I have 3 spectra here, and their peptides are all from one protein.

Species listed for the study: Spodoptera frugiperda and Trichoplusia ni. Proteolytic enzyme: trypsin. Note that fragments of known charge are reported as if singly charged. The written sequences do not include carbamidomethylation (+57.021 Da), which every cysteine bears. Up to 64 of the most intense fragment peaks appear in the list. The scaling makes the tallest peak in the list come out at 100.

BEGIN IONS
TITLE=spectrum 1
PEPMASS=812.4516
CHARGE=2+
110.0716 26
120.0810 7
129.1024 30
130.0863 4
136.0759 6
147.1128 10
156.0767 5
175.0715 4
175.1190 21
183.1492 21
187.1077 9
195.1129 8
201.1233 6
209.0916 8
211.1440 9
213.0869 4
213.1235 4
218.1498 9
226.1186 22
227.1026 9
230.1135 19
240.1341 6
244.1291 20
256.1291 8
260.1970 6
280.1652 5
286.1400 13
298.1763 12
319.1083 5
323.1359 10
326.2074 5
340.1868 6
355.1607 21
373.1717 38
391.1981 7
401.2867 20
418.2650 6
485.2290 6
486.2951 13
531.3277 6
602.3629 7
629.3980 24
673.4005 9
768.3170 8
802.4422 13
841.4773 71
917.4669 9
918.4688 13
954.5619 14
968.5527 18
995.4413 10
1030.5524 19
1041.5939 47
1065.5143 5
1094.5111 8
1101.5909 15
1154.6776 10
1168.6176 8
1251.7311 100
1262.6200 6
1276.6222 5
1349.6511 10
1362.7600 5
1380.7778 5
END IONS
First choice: DKEPISLPDLDILR
Confidence: 99%
Peak labels: 175.1190 y1; 183.1492 int PI-CO; 201.1233 int IS; 211.1440 int PI; 213.0869 int PD; 226.1186 b2-H2O; 227.1026 b2-NH3; 244.1291 b2; 280.1652 int PIS-H2O; 298.1763 int PIS; 340.1868 int EPI; 355.1607 b3-H2O; 373.1717 b3; 401.2867 y3; 629.3980 y5; 841.4773 y7; 954.5619 y8; 1041.5939 y9; 1154.6776 y10; 1251.7311 y11; 1362.7600 y12-H2O; 1380.7778 y12

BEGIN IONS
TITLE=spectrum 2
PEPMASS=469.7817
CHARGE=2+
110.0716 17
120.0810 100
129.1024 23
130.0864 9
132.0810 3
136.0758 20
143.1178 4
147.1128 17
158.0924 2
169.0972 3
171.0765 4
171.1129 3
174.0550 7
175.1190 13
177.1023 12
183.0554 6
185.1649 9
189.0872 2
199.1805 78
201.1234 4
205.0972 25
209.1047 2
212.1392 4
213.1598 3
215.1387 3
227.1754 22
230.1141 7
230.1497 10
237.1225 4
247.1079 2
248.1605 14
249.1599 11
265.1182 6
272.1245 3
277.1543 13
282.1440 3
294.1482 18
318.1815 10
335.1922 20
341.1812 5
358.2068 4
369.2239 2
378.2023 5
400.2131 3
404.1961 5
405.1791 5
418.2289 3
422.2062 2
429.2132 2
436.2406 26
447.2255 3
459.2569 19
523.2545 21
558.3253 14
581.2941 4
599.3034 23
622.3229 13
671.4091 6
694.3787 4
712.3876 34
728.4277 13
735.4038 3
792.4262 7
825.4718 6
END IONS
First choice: IIIYTSTK
Confidence: 99%
Peak labels: 129.1024 y1-H2O; 130.0864 y1-NH3; 136.0758 Imm-Y; 147.1128 y1; 199.1805 a2; 227.1754 b2; 230.1497 y2-H2O; 248.1605 y2; 335.1922 y3; 378.2023 int IYT; 418.2289 y4-H2O; 436.2406 y4; 581.2941 y5-H2O; 599.3034 y5; 694.3787 y6-H2O; 712.3876 y6; 825.4718 y7

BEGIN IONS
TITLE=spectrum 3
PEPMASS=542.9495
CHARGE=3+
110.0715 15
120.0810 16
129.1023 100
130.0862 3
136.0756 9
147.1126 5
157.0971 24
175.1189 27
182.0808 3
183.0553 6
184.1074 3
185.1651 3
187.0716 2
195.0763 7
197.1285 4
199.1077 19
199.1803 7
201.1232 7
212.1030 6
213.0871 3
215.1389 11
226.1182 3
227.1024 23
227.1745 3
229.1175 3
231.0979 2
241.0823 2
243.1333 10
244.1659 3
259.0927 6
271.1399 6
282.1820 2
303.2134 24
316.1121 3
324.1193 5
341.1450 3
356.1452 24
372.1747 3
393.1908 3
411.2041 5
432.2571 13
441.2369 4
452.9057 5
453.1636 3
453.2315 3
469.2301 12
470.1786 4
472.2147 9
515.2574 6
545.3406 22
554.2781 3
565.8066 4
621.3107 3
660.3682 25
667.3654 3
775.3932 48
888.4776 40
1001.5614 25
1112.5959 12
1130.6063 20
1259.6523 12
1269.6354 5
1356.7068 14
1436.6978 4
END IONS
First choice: GVNPEELIDDIEKR
Confidence: 99%
Peak labels: 129.1023 a2; 157.0971 b2; 175.1189 y1; 184.1074 int NP-CO; 199.1077 int PE-CO; 199.1803 int LI-CO; 201.1232 int ID-CO; 212.1030 int NP; 215.1389 int EL-CO; 227.1024 int PE; 227.1745 int LI; 229.1175 int ID; 231.0979 int EE-CO; 241.0823 int EE-H2O; 243.1333 int EL; 259.0927 int EE; 271.1399 b3; 303.2134 y2; 341.1450 int NPE; 356.1452 int PEE; 372.1747 int EEL; 432.2571 y3; 452.9057 y11³⁺; 469.2301 int PEEL; 545.3406 y4; 565.8066 y9²⁺; 660.3682 y5; 775.3932 y6; 888.4776 y7; 1001.5614 y8; 1112.5959 y9-H2O; 1130.6063 y9; 1259.6523 y10; 1356.7068 y11

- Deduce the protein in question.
  Uncharacterized protein LOC118279006 (LOC118279006, A0A9R0F3W3, Spodoptera frugiperda).